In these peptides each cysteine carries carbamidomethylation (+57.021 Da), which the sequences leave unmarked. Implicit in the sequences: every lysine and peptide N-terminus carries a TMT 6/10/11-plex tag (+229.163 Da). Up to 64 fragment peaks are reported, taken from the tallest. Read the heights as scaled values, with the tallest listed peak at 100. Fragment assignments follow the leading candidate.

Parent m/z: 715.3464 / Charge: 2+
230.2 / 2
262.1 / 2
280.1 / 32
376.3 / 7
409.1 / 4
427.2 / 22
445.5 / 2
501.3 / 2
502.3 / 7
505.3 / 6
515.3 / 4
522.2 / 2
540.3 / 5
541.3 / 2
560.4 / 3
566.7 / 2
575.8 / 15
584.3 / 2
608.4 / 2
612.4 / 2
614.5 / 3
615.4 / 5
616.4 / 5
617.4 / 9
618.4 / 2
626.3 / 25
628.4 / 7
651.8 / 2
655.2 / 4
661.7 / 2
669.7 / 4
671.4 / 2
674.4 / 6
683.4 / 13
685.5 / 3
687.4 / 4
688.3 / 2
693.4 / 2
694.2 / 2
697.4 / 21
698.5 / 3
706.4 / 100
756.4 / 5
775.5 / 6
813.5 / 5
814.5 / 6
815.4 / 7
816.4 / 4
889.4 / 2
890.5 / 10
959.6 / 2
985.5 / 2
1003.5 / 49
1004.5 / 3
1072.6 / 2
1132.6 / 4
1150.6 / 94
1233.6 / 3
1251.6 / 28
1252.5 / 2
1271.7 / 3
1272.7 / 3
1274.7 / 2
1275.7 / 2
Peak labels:
* 280.1 = y2
* 409.1 = y3-H2O
* 427.2 = y3
* 540.3 = y4
* 541.3 = y4 iso1
* 655.2 = y5
* 674.4 = b5
* 706.4 = prec-H2O++
* 756.4 = y6
* 775.5 = b6
* 890.5 = b7
* 1003.5 = b8
* 1004.5 = b8 iso1
* 1132.6 = b9-H2O
* 1150.6 = b9
* 1233.6 = b10-H2O
* 1251.6 = b10
* 1252.5 = b10 iso1
Proposed sequence: TGGTQTDLFTC
Conf.: 99%
Modifications: only the fixed ones; Molecular formula: C57[13C]4H97N14[15N]O22S; Cleavage: one end was not made by the enzyme; Residues the ladder does not order: T1-Q5

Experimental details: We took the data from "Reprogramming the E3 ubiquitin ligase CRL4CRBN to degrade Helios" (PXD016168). Sampled organism(s): Homo sapiens. Experimental condition: run type: fraction series; strain: Jurkat; material: cells; health: T-cell acute lymphoblastic leukemia cell line; time: 4 hours; tmt channels: vehicle (DMSO) x3, ALV1 1 µM, ALV2 1 µM; fraction: 7. The protease used was trypsin. Peptides were fragmented with CID and the spectra were recorded on Orbitrap Fusion Lumos. Fragment tolerance: 0.5 m/z.